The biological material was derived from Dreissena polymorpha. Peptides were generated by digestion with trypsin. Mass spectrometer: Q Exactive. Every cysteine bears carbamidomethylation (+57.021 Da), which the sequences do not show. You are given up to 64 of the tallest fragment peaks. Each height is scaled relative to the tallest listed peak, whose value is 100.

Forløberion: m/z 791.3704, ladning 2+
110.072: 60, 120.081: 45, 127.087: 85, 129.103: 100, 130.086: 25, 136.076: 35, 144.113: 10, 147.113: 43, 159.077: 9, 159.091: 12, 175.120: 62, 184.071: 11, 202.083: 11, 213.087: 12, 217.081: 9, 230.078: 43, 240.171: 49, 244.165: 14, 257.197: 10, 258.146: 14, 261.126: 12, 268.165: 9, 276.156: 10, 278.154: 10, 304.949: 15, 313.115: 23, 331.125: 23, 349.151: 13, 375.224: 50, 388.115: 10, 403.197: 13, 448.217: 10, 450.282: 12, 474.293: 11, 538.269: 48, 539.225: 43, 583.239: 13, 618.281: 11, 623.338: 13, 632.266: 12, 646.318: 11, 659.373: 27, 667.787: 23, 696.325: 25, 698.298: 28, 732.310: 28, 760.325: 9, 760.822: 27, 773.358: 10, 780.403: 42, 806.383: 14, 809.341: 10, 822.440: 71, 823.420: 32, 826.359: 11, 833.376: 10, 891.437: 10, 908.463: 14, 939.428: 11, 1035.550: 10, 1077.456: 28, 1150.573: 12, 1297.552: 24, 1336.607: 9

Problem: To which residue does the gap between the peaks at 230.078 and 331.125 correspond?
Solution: It works out to 101.047, which fits threonine (T) (residue mass 101.048).

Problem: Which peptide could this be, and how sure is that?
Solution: NDTTDNVYNAVVEK (0.99)

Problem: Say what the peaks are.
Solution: 147.113: y(1), 276.156: y(2), 375.224: y(3), 474.293: y(4), 659.373: y(6), 822.440: y(7), 1035.550: y(9), 1150.573: y(10), 230.078: b(2), 331.125: b(3), 129.103: y(1)-H2O, 130.086: y(1)-NH3, 258.146: y(2)-H2O, 313.115: b(3)-H2O, 202.083: a(2), 349.151: YNA internal, 448.217: VYNA internal, 136.076: immonium Y